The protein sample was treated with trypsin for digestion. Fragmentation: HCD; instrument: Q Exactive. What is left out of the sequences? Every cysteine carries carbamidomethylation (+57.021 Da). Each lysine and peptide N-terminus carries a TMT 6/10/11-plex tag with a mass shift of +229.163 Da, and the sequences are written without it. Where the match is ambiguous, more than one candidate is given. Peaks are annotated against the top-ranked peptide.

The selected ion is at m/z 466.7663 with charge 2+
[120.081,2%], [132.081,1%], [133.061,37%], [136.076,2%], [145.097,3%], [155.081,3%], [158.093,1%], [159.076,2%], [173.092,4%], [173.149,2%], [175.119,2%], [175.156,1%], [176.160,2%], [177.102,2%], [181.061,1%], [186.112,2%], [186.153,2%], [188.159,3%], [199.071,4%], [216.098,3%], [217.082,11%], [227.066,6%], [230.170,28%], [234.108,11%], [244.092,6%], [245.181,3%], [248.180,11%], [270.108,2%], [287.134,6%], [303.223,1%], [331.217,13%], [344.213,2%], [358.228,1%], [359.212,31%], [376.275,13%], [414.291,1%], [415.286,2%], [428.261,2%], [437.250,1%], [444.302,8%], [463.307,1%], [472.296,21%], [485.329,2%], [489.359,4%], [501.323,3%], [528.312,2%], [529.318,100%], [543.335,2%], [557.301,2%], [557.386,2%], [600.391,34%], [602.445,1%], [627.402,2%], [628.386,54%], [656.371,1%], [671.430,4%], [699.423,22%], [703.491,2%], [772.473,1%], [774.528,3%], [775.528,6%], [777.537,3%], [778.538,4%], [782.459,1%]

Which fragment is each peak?
b3: 529.318
b4: 628.386
y1: 133.061
a4: 600.391
b1: 359.212
cleaved tag: 230.170
b5: 699.423
b2: 472.296
a1: 331.217
y2-17: 217.082
y2: 234.108
a2: 444.302
y3-18: 287.134
AT internal: 173.092
a5: 671.430
y2-18: 216.098
a3: 501.323
AT-18 internal: 155.081
AT-28 internal: 145.097
b6-18: 782.459

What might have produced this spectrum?
ELGVATN
Estimated confidence: very high, 99%
Runners-up: none in contention

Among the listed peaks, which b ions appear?
b1, b2, b3, b4 and b5.

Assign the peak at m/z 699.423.
m/z 699.423 is b5: the first 5 residues (ELGVA), charge 1+.

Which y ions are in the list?
y1 and y2.

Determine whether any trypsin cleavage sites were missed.
No site was missed.